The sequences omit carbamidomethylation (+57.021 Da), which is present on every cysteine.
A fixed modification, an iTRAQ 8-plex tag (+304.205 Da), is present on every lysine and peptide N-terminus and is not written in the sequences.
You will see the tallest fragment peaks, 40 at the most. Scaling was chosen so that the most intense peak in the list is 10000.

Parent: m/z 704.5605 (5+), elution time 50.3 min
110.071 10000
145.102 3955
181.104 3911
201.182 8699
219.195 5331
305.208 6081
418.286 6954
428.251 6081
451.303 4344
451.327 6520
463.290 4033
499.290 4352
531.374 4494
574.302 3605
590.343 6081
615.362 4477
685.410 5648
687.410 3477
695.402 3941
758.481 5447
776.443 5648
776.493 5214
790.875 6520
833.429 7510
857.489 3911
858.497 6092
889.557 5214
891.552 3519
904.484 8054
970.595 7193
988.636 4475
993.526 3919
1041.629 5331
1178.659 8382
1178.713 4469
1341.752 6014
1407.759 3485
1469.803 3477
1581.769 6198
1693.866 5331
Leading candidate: WVNEAQEAASSDNIMVQYHALGLLYHVR - strong, 90%
Molecular formula: C150[13C]7H240N43[15N]O46S
Calculated monoisotopic mass: 3517.7719 Da
Bond coverage: 8 of 27
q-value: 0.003
Source protein: Coatomer subunit gamma (COPG1, A0ABI7WWC1)
Position in protein: 177-204
Taxon: Felis catus
Neutral mass: 3517.766 Da
Ion assignments: 574.302 is y4, 857.489 is y7, 970.595 is y8, 1041.629 is y9, 1178.659 is y10, 1341.752 is y11, 1469.803 is y12, 904.484 is b5, 463.290 is a1, 110.071 is H immonium

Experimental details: The sample was prepared from Felis catus. Sample conditions: time: 7 days post-infection. Proteolytic enzyme: trypsin. Recorded on TripleTOF 5600.